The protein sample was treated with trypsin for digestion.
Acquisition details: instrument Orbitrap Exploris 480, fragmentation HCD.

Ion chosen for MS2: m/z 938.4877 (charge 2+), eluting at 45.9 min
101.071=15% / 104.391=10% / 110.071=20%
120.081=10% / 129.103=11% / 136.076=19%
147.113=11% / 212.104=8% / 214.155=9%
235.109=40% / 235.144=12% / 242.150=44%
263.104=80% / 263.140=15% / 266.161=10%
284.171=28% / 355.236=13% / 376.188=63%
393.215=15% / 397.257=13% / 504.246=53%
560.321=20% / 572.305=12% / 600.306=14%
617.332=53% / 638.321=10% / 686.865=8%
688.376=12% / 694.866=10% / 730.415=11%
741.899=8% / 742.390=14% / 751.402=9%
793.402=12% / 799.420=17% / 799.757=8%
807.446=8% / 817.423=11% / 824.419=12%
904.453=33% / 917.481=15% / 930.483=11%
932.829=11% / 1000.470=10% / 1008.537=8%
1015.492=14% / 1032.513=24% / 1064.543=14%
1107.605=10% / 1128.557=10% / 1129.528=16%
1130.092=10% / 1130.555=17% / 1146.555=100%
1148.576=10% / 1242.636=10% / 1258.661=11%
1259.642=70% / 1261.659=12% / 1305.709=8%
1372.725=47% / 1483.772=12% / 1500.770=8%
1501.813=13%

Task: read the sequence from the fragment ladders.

The precursor has m/z 938.4877 and charge 2+, which gives a neutral mass of 1874.961 Da.

y series, read from the C-terminus, starting from water plus a proton (19.018):
y1 147.113: +128.095 = K
y2 284.171: +137.058 = H
y3 397.257: +113.086 = L/I
y4 560.321: +163.064 = Y
y5 688.376: +128.055 = Q
y6 817.423: +129.047 = E
y7 904.453: +87.030 = S
y8 1032.513: +128.060 = Q
y9 1146.555: +114.042 = N
y10 1259.642: +113.087 = L/I
y11 1372.725: +113.083 = L/I
y12 1500.770: +128.045 = Q
Gap from the last y ion to MH+: 375.20 = a gap that this step does not resolve

b ions: N-terminus first, starting mass one proton (1.007):
b2 263.104: +262.097 = possibly D + F, or M + M (order not shown)
b3 376.188: +113.084 = L/I
b4 504.246: +128.058 = Q
b5 617.332: +113.086 = L/I
b6 730.415: +113.083 = L/I

Partial sequence: <262.097>LQLLNQSEQYLHK. Leu and Ile weigh the same, so both are written L.

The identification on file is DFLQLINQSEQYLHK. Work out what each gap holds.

The gap of 262.097 is DF, calculated 262.095.
Whole peptide: calculated 1874.953 Da, measured 1874.961.

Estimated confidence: 0.99
Labelled peaks: y1 (147.11), y2 (284.17), y3 (397.26), y4 (560.32), y5 (688.38), y6 (817.42), y7 (904.45), y8 (1032.51), y9 (1146.56), y10 (1259.64), y11 (1372.73), y11^2 (686.87), y12 (1500.77), y13^2 (807.45), b2 (263.10), b3 (376.19), b4 (504.25), b5 (617.33), b6 (730.42), y1-H2O (129.10), y2-H2O (266.16), y6-H2O (799.42), y8-NH3 (1015.49), y9-H2O (1128.56), y9-NH3 (1129.53), y12-NH3 (1483.77), y12-NH3^2 (742.39), b5-NH3 (600.31), a2 (235.11), LQ-CO internal (214.16), LQ internal (242.15), LQL internal (355.24), immonium Q (101.07), immonium H (110.07), immonium F (120.08), immonium Y (136.08)